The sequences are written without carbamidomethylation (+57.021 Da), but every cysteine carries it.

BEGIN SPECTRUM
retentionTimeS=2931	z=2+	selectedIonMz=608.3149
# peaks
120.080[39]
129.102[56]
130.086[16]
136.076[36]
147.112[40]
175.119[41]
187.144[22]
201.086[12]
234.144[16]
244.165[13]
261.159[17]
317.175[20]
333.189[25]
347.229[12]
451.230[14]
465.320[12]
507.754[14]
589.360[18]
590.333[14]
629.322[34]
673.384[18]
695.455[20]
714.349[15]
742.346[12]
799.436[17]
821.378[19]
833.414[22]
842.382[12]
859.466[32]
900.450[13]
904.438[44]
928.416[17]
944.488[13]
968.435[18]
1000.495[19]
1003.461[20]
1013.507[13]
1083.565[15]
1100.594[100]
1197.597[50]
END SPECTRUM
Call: DRENQVWIR (firm)
Formula: C52H82N18O16 | Calculated monoisotopic mass: 1214.6156 Da | Error: -0.3 ppm | Backbone bonds with an ion: 4 of 8 | Observed mass: 1214.615 Da | Residues the ladder does not order: E3-V6, W7-I8
Fragment annotation: y1 175.119, a6 714.349, b6 742.346, y7 944.488, y8-17 1083.565, y8 1100.594

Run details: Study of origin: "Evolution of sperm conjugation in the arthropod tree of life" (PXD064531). Sample details: organism: Cuerna striata; material: spermatostyles (pooled from several males); extract: SDS-PAGE gel slice, in-gel tryptic digest; fraction: gel slice 3. Digested with trypsin. Instrument = Orbitrap Fusion Lumos.